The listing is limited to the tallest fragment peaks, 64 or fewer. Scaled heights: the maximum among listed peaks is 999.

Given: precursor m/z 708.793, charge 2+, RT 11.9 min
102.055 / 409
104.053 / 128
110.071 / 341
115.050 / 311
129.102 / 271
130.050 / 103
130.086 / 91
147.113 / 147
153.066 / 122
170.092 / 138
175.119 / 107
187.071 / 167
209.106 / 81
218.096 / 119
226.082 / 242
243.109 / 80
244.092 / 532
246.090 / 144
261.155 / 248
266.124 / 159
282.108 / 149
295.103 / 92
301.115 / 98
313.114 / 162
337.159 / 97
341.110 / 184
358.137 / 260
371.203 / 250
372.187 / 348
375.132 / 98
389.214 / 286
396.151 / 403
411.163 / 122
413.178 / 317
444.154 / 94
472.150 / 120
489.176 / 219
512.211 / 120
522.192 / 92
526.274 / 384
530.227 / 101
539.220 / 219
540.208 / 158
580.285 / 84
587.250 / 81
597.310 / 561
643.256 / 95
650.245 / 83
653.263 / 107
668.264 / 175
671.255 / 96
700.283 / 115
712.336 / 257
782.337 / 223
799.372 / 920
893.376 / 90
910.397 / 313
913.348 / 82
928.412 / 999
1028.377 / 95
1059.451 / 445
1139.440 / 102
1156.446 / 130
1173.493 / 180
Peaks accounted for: y1 = 147.113; y2 = 261.155; y3 = 389.214; y4 = 526.274; y5 = 597.310; y6 = 712.336; y7 = 799.372; y8 = 928.412; y9 = 1059.451; y9²⁺ = 530.227; y10 = 1173.493; y10²⁺ = 587.250; b2 = 115.050; b3 = 244.092; b4 = 358.137; b5 = 489.176; b10 = 1028.377; y1-H2O = 129.102; y1-NH3 = 130.086; y3-H2O = 371.203; y3-NH3 = 372.187; y5-NH3 = 580.285; y7-NH3 = 782.337; y8-H2O = 910.397; y11-NH3²⁺ = 643.256; b3-H2O = 226.082; b4-NH3 = 341.110; b5-NH3 = 472.150; parent-NH3²⁺ = 700.283; internal-GE = 187.071; internal-NM-CO = 218.096; internal-QN = 243.109; internal-NM = 246.090; internal-HQ = 266.124; internal-GEN = 301.115; internal-AHQ = 337.159; internal-ENM = 375.132; internal-SDAH = 411.163; E immonium = 102.055; M immonium = 104.053; H immonium = 110.071
Rank 1: GGENMESDAHQNK 99%
Modifications: none | Monoisotopic mass: 1415.5736 Da | From protein: TMED2 (MEDL_67900, A0A8S3VIF2) | Residues: 121-133 | Protein's organism: Mytilus edulis | Residues whose order the peaks leave open: none

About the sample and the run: The sample was obtained from Mytilus edulis. Recorded for this sample: material: digestive gland mitochondria; extract: phosphoprotein enrichment; treatment: hypoxia-reoxygenation (10 min anoxia, 15 min reoxygenation). The protein sample was treated with trypsin for digestion. Instrument for these spectra: Q Exactive.